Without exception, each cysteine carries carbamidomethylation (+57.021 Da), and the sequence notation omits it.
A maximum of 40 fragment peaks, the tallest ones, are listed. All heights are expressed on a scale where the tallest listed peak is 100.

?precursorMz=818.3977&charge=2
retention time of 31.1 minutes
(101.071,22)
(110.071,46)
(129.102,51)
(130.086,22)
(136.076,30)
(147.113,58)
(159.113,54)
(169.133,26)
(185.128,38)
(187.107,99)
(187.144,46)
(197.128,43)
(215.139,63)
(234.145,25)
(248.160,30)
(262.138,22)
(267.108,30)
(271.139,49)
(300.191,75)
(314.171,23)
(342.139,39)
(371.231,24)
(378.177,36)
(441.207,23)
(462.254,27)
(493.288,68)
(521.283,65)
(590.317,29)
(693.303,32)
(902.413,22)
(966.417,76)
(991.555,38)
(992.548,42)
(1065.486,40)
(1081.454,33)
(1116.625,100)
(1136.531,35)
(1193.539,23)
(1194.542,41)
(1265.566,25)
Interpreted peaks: 129.102 = y1-H2O, 130.086 = y1-NH3, 147.113 = y1, 159.113 = a2, 187.107 = b2, 262.138 = y2, 300.191 = b3, 314.171 = LAE internal, 371.231 = b4, 462.254 = y4, 590.317 = y6, 966.417 = y9, 1065.486 = y10, 1136.531 = y11, 1265.566 = y12
Top candidate: SVLAEAVNM[+15.9949]DGASLDK
Probability correct: 0.99
Could also be: n/a
Molecular formula: C67H114N18O27S
Error: -0.8 ppm
Cleavages seen: 10 of 15
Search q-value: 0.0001
Residues whose order the peaks leave open: S1-V2, N8-D10, G11-A12, S13-L14

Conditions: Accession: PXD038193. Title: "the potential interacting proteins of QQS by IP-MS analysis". Organism: Arabidopsis thaliana. Protein digestion was performed with trypsin. Mass spectrometer LTQ, fragmentation HCD.